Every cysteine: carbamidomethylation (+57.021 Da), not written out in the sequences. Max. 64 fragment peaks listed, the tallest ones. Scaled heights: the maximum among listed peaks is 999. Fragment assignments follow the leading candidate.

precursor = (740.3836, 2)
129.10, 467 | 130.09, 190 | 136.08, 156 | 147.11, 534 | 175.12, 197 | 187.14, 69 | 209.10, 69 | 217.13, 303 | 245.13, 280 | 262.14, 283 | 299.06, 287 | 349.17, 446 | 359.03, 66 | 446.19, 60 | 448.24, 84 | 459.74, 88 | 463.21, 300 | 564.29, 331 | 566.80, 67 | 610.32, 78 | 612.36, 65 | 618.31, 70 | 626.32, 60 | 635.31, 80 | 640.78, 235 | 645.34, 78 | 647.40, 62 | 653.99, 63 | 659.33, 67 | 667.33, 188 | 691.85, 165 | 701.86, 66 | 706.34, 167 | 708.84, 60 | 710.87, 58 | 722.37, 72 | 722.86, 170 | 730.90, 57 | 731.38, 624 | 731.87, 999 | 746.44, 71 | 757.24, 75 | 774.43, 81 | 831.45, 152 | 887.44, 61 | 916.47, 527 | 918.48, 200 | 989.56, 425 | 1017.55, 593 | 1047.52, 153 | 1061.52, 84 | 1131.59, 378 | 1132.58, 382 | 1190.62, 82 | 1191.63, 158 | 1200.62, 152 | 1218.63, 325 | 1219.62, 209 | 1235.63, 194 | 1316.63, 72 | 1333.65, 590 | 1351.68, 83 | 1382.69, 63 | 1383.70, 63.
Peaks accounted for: 147.11 -> y1, 262.14 -> y2, 349.17 -> y3, 463.21 -> y4, 706.34 -> y7, 916.47 -> y9, 1235.63 -> y11, 618.31 -> y11 2+, 1382.69 -> y12, 691.85 -> y12 2+, 245.13 -> b2, 564.29 -> b4, 774.43 -> b6, 831.45 -> b7, 918.48 -> b8, 459.74 -> b8 2+, 1017.55 -> b9, 1131.59 -> b10, 1218.63 -> b11, 1333.65 -> b12, 667.33 -> b12 2+, 129.10 -> y1-H2O, 130.09 -> y1-NH3, 446.19 -> y4-NH3, 1200.62 -> b11-H2O, 1316.63 -> b12-NH3, 217.13 -> a2, 989.56 -> a9, 731.38 -> p-H2O 2+, 731.87 -> p-NH3 2+, 136.08 -> Imm-Y, 1383.70 -> y12 iso1
Sequence: PFYRPLGSVNSDK
How sure: 0.99
Modified residues: none
Molecular formula: C67H102N18O20
Mass error: +0.6 ppm
Matched intensity: 73%
Species: Homo sapiens

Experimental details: Biological source: Homo sapiens. Sample details: run type: fraction series; strain: HEK293; material: cells; fraction: 19. Protease: trypsin. Tandem mass spectra were obtained by HCD.